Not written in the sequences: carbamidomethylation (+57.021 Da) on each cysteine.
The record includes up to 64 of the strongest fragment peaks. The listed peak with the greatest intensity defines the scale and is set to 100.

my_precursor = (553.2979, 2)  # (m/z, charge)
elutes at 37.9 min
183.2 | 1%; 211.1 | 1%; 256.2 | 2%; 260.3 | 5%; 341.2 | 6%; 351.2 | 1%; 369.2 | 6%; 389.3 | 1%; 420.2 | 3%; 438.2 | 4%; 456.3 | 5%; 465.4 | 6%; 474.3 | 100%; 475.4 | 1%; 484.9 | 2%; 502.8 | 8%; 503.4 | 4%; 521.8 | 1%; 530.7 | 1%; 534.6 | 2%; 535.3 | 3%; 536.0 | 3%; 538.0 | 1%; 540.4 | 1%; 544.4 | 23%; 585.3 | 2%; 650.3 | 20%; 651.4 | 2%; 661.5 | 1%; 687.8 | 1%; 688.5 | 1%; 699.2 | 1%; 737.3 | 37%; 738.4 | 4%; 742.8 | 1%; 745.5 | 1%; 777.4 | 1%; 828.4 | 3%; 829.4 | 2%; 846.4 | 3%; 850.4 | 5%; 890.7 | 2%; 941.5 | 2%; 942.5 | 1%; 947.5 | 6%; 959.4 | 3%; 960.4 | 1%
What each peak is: {"y2 +LK": 260.3, "y4 +NE": 503.4, "y5 +F": 650.3, "y6 +S": 737.3, "y7 +L": 850.4, "y8 +P": 947.5, "y8++": 474.3, "y9++ +G": 502.8, "b4": 369.2, "b5 +S": 456.3, "b8 +FNE": 846.4, "b9 +L": 959.4, "b5-H2O": 438.2, "b6-H2O": 585.3, "b8-H2O": 828.4, "b9-H2O": 941.5, "a4": 341.2, "p-H2O++": 544.4, "y5 isotope": 651.4, "y6 isotope": 738.4, "b9 isotope": 960.4}
Assignment: TGPLSFNELK
Probability correct: 99%
PTMs: none | Molecular formula: C50H80N12O16 | Precursor error: -0.3 ppm | Explained intensity: 84% | Neutral mass: 1104.581 Da

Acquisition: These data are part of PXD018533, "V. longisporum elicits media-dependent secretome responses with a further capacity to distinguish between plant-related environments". Material from Verticillium longisporum was analysed. Recorded for this sample: strain: Vl43; material: culture supernatant (exoproteome); medium: simulated xylem medium; time: 4 days in test medium after 4 days pre-culture. The digestion used trypsin. Fragmentation: CID; instrument: LTQ Orbitrap Velos. Fragments were measured at unit resolution, so match them within 0.5 m/z.